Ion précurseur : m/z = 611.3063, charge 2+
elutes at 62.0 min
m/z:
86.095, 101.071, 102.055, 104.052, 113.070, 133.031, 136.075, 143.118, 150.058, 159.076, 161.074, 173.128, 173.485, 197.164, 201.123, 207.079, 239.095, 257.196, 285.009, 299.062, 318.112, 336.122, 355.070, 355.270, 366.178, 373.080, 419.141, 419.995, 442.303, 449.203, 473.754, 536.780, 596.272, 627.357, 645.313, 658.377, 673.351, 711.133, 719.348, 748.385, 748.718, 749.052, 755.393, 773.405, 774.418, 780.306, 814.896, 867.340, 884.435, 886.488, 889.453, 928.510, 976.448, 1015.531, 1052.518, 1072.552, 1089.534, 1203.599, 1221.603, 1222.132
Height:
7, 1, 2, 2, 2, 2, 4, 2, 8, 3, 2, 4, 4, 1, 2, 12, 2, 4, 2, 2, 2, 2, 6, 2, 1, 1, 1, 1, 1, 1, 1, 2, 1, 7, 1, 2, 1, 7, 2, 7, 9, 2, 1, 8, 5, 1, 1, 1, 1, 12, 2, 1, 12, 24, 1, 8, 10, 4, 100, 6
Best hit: KLLSSEDIEGM - very strong
PTMs: none
Elemental formula: C51H88N12O20S
Backbone bonds with an ion: 7 of 10
From protein: Methionine aminopeptidase 1 (METAP1, P53582)
Protein's organism: Homo sapiens
Measured neutral mass: 1220.598 Da
Peak identities: imm L/I = 86.10, imm E = 102.06, imm M = 104.05, y1 = 150.06, y2 = 207.08, y3-H2O = 318.11, y3 = 336.12, b3 = 355.27, internal SSED = 419.14, b4 = 442.30, y4 = 449.20, b10 2+ = 536.78, b6 = 658.38, b7-H2O = 755.39, b7 = 773.41, y7 = 780.31, y8 = 867.34, b8 = 886.49, b9 = 1015.53, b10 = 1072.55, parent = 1221.60

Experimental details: Sample from Homo sapiens. The sample: run type: fraction series; strain: SK-N-MC expressing HLA-A*02:01; material: cells; health: Ewing sarcoma; treatment: untreated; extract: HLA class I peptides (bb7.2 immunoprecipitation); fraction: 10. Was there a digestion step? No, the peptides were measured without protease treatment. Instrument for these spectra: Orbitrap Fusion.